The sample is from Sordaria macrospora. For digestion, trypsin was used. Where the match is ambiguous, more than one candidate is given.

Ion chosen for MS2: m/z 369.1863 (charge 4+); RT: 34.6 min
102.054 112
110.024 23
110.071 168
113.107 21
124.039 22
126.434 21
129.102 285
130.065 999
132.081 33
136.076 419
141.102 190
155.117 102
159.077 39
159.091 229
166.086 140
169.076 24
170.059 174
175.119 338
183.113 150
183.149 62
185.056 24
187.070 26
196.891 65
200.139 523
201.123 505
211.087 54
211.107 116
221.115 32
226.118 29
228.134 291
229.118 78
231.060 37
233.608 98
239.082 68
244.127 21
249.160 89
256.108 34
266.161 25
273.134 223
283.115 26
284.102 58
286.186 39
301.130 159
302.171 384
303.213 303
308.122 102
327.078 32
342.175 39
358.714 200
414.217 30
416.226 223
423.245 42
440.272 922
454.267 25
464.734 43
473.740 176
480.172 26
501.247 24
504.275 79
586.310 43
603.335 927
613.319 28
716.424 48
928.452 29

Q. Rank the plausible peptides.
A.
- NINWDDIYHKR (99%)

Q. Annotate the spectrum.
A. [(110.071, "imm(H)"), (136.076, "imm(Y)"), (159.091, "imm(W)"), (175.119, "y1"), (200.139, "a2"), (201.123, "internal-DI-CO"), (211.107, "b2-NH3"), (228.134, "b2"), (229.118, "internal-DI"), (231.060, "internal-DD"), (266.161, "internal-HK"), (273.134, "internal-NW-CO"), (286.186, "y2-NH3"), (301.130, "internal-NW"), (302.171, "y4²⁺"), (303.213, "y2"), (342.175, "b3"), (358.714, "y5²⁺"), (416.226, "y6²⁺"), (423.245, "y3-NH3"), (440.272, "y3"), (464.734, "y7-H2O²⁺"), (473.740, "y7²⁺"), (586.310, "y4-NH3"), (603.335, "y4"), (716.424, "y5")]

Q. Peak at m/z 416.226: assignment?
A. The ion observed at m/z 416.226 is y6²⁺. It represents the last 6 residues (DIYHKR), charge 2+.

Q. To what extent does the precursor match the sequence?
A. Compared with the calculated m/z (369.1863), the error amounts to 0.0 ppm.

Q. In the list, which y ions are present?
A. y1, y2, y3, y4, y5, y6 and y7.

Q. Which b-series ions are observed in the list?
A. b2 and b3.